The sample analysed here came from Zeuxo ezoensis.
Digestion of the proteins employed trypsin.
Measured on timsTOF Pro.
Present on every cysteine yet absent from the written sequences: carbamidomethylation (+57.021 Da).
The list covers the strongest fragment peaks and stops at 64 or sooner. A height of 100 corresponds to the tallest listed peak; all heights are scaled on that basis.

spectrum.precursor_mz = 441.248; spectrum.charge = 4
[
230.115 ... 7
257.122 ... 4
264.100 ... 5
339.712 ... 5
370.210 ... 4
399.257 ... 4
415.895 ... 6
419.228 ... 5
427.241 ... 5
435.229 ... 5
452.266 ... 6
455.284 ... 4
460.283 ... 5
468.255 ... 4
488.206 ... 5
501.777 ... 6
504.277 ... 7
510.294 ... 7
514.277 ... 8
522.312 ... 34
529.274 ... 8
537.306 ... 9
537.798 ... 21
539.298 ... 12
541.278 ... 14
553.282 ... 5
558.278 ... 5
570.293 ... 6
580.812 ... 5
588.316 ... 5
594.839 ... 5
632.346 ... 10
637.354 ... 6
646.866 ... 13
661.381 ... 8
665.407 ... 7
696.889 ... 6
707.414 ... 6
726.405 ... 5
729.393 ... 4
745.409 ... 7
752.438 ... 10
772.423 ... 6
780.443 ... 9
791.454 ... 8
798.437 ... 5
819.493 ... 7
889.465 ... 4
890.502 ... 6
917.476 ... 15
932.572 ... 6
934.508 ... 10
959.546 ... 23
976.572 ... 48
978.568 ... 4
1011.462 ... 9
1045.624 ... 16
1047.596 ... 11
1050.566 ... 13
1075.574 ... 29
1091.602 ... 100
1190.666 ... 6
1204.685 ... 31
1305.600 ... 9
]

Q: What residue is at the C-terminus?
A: Residue: arginine (R).

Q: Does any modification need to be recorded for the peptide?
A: Yes. Modification list: deamidation on N7.

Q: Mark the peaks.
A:
- y4, 522.312
- y5^2 +R, 339.712
- y7^2 +LQ, 460.283
- y8 +G, 976.572
- y9 +N[Deamidated], 1091.602
- y10 +I, 1204.685
- y12^2 +TS, 696.889
- b3 +LQQ, 370.210
- b5 +TS, 558.278
- y5-NH3, 661.381
- y8-NH3, 959.546
- y9-NH3^2, 537.798
- y11-H2O^2, 637.354
- int. QQ, 257.122

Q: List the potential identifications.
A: LQQTSIN[Deamidated]GLQRPLHR
ID confidence: secure, 99%
Alternative assignments: none

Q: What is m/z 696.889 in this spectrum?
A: m/z 696.889 is identified as y12^2, representing the last 12 residues (TSINGLQRPLHR), charge 2+.

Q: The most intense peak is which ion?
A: m/z: 1091.602 | Ion: y9 | Description: the last 9 residues (NGLQRPLHR), charge 1+

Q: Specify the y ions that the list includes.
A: y4, y5, y7, y8, y9, y10 and y12.